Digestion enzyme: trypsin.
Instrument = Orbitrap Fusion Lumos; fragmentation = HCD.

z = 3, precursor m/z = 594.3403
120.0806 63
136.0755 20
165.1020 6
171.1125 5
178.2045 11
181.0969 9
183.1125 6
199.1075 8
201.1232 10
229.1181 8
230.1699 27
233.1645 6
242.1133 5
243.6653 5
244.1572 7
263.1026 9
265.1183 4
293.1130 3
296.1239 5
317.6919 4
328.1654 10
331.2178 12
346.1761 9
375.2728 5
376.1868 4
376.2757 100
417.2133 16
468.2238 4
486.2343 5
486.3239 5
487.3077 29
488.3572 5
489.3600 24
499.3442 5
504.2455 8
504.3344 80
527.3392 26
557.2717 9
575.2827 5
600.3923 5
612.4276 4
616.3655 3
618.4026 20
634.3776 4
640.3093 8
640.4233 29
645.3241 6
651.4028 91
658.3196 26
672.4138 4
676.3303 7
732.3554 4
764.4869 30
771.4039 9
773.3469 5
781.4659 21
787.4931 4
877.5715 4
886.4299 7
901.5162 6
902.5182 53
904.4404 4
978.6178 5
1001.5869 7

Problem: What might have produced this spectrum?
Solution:
1. LDPTFASATLLFQK(tmt) (0.99)

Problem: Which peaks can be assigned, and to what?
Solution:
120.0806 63 immonium F
136.0755 20 ?
165.1020 6 ?
171.1125 5 PT-CO internal
178.2045 11 ?
181.0969 9 PT-H2O internal
183.1125 6 ?
199.1075 8 PT internal
201.1232 10 a2
229.1181 8 b2
230.1699 27 whole tag
233.1645 6 ?
242.1133 5 ?
243.6653 5 ?
244.1572 7 y2-NH3++
263.1026 9 ?
265.1183 4 ?
293.1130 3 ?
296.1239 5 ?
317.6919 4 y3-NH3++
328.1654 10 PTF-H2O internal
331.2178 12 ?
346.1761 9 PTF internal
375.2728 5 ?
376.1868 4 ?
376.2757 100 y1
417.2133 16 PTFA internal
468.2238 4 ?
486.2343 5 ?
486.3239 5 y2-H2O
487.3077 29 y2-NH3
488.3572 5 ?
489.3600 24 ?
499.3442 5 ?
504.2455 8 PTFAS internal
504.3344 80 y2
527.3392 26 ?
557.2717 9 ?
575.2827 5 PTFASA internal
600.3923 5 ?
612.4276 4 ?
616.3655 3 ?
618.4026 20 ?
634.3776 4 y3-NH3
640.3093 8 ?
640.4233 29 ?
645.3241 6 b6
651.4028 91 y3
658.3196 26 ?
672.4138 4 ?
676.3303 7 ?
732.3554 4 b7
764.4869 30 y4
771.4039 9 ?
773.3469 5 ?
781.4659 21 ?
787.4931 4 ?
877.5715 4 y5
886.4299 7 b9-H2O
901.5162 6 ?
902.5182 53 ?
904.4404 4 b9
978.6178 5 y6
1001.5869 7 ?

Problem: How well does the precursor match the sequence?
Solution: Against the calculated m/z of 594.3397, the error is +0.9 ppm.